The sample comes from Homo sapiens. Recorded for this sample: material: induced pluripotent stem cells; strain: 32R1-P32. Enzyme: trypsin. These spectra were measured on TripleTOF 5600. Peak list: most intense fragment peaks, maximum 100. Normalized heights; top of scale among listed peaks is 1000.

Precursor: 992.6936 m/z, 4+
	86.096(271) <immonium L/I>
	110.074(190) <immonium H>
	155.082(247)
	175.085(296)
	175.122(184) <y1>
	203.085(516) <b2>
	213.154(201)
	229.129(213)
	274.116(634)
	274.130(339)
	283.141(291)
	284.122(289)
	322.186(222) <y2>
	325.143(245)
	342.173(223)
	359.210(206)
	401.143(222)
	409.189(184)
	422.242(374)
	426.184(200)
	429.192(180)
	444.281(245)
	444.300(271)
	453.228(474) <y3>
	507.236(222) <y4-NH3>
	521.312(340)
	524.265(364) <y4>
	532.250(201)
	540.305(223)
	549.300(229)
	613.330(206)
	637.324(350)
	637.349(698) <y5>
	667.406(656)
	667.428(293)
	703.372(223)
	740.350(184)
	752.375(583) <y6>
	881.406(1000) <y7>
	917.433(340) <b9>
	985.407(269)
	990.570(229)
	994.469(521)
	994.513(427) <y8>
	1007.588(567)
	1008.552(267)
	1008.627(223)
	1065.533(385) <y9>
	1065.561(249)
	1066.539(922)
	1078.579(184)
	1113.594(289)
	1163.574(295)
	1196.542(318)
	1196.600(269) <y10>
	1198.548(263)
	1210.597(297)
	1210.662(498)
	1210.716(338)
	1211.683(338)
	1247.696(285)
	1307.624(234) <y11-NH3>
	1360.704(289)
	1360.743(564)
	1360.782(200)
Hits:
1) MAAISESNINLC[+57.0215]GSHC[+57.0215]GVSIGEDGPSQMALEDLAMFR (0.90)
Modified residues: carbamidomethylation on C12 and carbamidomethylation on C16; Monoisotopic mass: 3966.7679 Da; Matched intensity: 30%; Bond coverage: 12 of 36; Protein: Transketolase (TKT, P29401); Residues: 402-438; Measured neutral mass: 3966.745 Da; Stretches of unproven order: M1-A2, A3-I9, N10-Q27